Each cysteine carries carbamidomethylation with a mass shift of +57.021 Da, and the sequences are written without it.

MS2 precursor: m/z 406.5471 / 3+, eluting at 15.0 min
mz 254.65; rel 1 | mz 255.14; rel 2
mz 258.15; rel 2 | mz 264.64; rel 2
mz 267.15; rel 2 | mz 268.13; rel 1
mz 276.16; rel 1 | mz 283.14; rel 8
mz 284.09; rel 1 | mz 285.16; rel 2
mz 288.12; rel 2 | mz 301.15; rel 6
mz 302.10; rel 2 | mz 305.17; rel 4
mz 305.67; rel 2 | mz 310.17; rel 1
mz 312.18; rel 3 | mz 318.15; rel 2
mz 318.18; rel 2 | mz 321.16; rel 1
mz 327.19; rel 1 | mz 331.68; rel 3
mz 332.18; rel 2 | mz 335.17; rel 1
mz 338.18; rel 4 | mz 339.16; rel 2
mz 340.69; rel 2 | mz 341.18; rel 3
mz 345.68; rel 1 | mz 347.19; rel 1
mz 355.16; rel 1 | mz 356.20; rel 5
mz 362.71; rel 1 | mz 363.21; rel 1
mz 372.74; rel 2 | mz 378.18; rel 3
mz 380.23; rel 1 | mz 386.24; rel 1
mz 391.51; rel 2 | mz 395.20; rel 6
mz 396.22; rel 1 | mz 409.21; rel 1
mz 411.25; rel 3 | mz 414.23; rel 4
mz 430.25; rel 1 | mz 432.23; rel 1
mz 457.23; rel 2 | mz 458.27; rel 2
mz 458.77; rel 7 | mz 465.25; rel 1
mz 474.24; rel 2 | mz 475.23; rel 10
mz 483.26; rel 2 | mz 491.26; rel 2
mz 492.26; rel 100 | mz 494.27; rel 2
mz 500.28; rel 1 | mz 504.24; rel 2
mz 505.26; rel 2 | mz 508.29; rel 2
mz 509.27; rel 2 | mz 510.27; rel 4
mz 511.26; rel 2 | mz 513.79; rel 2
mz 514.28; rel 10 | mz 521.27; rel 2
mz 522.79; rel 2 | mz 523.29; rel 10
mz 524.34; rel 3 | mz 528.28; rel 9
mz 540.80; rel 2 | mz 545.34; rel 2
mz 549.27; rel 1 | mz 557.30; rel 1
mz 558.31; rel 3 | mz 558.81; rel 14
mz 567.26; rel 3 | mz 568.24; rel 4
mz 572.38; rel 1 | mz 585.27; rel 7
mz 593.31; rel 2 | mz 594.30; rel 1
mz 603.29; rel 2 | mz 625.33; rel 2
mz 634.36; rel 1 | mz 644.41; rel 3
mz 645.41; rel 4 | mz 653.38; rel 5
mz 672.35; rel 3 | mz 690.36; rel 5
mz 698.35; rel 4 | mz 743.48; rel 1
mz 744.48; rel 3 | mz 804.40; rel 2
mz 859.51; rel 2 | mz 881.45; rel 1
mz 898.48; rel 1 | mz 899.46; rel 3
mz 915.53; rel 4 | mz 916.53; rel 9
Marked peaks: 338.18 y2; 395.20 y3; 492.26 y4; 593.31 y5; 690.36 y6; 345.68 y6++; 804.40 y7; 301.15 b3; 414.23 b4; 528.28 b5; 625.33 b6; 321.16 y2-NH3; 378.18 y3-NH3; 474.24 y4-H2O; 475.23 y4-NH3; 672.35 y6-H2O; 283.14 b3-H2O; 510.27 b5-H2O; 386.24 a4; 500.28 a5; 318.15 internal PGY; 356.20 internal QLN
Ranked matches:
* ATQLNPTPGYR (prob. 99%)
Mods: none
Elemental formula: C53H84N16O17
Calculated mass: 1216.6200 Da
Error: -0.5 ppm
Explained intensity: 47%
Backbone bonds with an ion: 7 of 10
Source protein: Tetratricopeptide repeat protein (MXAN_3218, Q1D7F6)
Position in protein: 99-109
Organism: Myxococcus xanthus
Likely co-fragmented peptide: VAEGDVVRIEK, 3+, precursor 405.56. Ions: 276.16 y2; 545.34 y4; 644.41 y5; 743.48 y6; 915.53 y8

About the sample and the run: The sample material stems from Myxococcus xanthus DK 1622. Recorded for this sample: strain: DK1622 background; material: cells. The protease here was trypsin. Instrument: Orbitrap Exploris 480 (fragmentation by HCD).